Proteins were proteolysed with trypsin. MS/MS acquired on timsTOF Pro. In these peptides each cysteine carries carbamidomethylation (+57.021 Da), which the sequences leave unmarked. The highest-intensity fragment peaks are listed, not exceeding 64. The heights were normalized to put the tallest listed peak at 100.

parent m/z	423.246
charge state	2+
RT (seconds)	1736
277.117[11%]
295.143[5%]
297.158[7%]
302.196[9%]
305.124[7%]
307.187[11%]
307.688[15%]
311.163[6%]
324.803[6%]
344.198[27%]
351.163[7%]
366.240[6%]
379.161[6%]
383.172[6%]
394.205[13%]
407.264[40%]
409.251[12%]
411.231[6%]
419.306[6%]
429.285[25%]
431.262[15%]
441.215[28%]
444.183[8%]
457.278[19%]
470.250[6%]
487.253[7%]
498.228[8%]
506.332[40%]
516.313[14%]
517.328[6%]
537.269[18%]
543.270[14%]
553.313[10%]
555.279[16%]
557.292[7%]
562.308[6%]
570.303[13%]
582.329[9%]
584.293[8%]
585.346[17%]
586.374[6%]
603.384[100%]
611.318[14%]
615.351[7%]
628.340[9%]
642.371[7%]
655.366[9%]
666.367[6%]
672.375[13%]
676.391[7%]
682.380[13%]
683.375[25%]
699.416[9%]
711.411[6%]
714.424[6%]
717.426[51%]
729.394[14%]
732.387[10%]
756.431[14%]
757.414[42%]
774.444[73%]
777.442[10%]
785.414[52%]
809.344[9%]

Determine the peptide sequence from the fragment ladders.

From precursor m/z 423.246 and charge 2+, the neutral mass comes to 844.477 Da.

y series, C-terminal end first, starting from the mass of water plus a proton (19.018):
y? 407.264: +388.246 = residues left unassigned
y? 506.332: +99.068 = V
y? 603.384: +97.052 = P
y? 717.426: +114.042 = N
y? 774.444: +57.018 = G
The whole peptide (MH+) lies 71.04 above the last y ion, matching A

So far the sequence reads AGNPV[388.246 Da], with masses in place of the unread parts.

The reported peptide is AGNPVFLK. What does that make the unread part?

Gap 388.246 -> FLK (388.247)
Peptide mass: 844.481 Da (calculated).

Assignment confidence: 99%
Ions assigned:
603.384	y5+
774.444	y7+
717.426	y6+
757.414	y7-NH3+
506.332	y4+
407.264	y3+
344.198	internal PVF
457.278	internal PVFL
302.196	y5++